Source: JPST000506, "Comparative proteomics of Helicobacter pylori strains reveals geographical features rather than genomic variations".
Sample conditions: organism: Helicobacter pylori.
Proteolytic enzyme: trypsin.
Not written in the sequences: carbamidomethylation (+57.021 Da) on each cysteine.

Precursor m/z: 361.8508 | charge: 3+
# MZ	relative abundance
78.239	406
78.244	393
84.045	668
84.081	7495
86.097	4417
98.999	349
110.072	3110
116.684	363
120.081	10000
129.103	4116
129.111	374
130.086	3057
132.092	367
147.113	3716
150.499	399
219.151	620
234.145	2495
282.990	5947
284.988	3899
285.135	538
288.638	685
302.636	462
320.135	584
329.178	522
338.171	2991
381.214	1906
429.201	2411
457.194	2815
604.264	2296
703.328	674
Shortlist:
  [-17.0265]-QAHHFVFSK | 0.99
Molecular formula: C52H70N14O12
Calculated monoisotopic mass: 1082.5298 Da
Precursor mass error: +0.7 ppm
Explained intensity: 68%
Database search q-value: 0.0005
From protein: UDP-3-O-acyl-N-acetylglucosamine deacetylase (lpxC, O25692)
Species: Helicobacter pylori
Neutral mass: 1082.531 Da
Marked peaks: 147.11 [y1], 234.15 [y2], 381.21 [y3], 320.14 [b3], 457.19 [b4], 604.26 [b5], 302.64 [b5²⁺], 703.33 [b6], 129.10 [y1-H2O], 130.09 [y1-NH3], 84.05 [a1], 429.20 [a4], 285.14 [int. HF], 84.08 [Imm-K-NH3], 110.07 [Imm-H], 120.08 [Imm-F]